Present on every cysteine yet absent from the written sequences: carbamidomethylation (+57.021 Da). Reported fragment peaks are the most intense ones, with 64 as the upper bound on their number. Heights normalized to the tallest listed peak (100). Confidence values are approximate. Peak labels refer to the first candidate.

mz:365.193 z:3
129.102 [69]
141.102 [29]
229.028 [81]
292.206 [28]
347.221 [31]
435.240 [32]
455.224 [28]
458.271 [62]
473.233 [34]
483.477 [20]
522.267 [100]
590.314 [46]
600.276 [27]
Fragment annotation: 522.267 y4 | 458.271 y4-CH4SO | 473.233 b5 | 435.240 y3 | 455.224 b5-H2O
Proposed peptides:
1) KEAGSVSLRM(ox) | 0.90
Modifications: oxidation on M10
Molecular formula: C44H80N14O16S
Theoretical neutral mass: 1092.5597 Da
Matched intensity: 44%
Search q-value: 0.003
Source protein: Spectrin alpha chain, non-erythrocytic 1 (SPTAN1, Q13813)
Protein positions: 1057-1066
Order taken from the database: K1-S5, L8-M10

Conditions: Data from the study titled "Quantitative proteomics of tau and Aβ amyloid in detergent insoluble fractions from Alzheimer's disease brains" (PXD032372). Material from Homo sapiens was analysed. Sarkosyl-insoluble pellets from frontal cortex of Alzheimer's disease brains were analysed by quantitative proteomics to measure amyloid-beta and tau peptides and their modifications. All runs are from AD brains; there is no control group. Sample conditions: material: frontal cortex; clinical group: Alzheimer's disease. Proteins were cut into peptides with Lys-N. Fragmentation by HCD; spectra measured on Orbitrap Eclipse.